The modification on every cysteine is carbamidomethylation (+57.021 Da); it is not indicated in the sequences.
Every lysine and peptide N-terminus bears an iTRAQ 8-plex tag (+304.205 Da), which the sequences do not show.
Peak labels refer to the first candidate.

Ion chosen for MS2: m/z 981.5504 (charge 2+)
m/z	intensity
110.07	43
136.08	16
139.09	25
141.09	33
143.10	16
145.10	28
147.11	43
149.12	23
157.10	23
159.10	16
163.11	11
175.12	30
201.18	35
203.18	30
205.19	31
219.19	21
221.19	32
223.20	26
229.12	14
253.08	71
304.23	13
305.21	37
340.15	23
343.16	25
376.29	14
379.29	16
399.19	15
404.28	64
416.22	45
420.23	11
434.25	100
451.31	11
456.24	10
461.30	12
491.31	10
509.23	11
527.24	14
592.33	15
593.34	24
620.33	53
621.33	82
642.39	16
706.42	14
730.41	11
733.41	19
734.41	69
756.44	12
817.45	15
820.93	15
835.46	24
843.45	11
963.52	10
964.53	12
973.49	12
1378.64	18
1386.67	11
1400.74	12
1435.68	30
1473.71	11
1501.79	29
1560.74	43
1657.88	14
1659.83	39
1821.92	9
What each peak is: 175.12 y1 | 642.39 y6 | 756.44 y7 | 1400.74 y14 | 1501.79 y15 | 706.42 b4
Peptide matches:
  RTGSSSNLVNPVLSAR, tentative
  RTGSSSNIVNPVLSAR, tentative

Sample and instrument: This sample is of Penaeus vannamei origin. Sample conditions: material: hepatopancreas; treatment: white spot syndrome virus infection; time: 12 h post infection. The peptides result from digestion with trypsin. Source instrument: Q Exactive HF.